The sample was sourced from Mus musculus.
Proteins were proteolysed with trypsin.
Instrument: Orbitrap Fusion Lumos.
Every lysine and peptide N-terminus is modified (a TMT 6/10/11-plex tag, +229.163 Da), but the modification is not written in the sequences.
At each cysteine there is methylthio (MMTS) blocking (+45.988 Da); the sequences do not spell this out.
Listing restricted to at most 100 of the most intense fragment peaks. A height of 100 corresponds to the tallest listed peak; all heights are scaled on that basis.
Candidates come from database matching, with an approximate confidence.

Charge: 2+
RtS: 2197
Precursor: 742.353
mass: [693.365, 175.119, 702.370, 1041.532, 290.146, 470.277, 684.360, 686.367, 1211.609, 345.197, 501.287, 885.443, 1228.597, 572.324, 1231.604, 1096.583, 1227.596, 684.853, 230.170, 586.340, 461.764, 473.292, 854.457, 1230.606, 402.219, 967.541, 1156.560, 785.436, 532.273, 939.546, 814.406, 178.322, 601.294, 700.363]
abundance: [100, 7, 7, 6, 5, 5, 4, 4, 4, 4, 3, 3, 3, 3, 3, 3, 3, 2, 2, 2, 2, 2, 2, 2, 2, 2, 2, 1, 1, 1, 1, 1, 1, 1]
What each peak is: y1 = 175.119; whole tag = 230.170; y2 = 290.146; b1 = 345.197; b2 = 402.219; a3 = 473.292; b3 = 501.287; y4 = 532.273; b4 = 572.324; y5-H3PO4 = 601.294; b5 = 686.367; prec-H3PO4++ = 693.365; y6-H3PO4 = 700.363; b6 = 785.436; y7-H3PO4 = 814.406; b7-H3PO4 = 854.457; y8-H3PO4 = 885.443; b8-H3PO4 = 967.541; y10-H3PO4 = 1041.532; b9-H3PO4 = 1096.583; b10-H3PO4 = 1211.609
Top candidate: DGVANVS[Phospho]IEDR
Chance of being right: 0.99
Modified residues: phosphorylation on S7 | Chemical formula: C55[13C]4H100N16[15N]O25P | Theoretical neutral mass: 1482.6918 Da | Matched intensity: 81% | Bond coverage: 9 of 10 | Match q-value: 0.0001 | Protein match: Superoxide dismutase [Cu-Zn] (Sod1, P08228) | Organism: Mus musculus | Measured neutral mass: 1482.691 Da | Order not shown by the fragments: I8-E9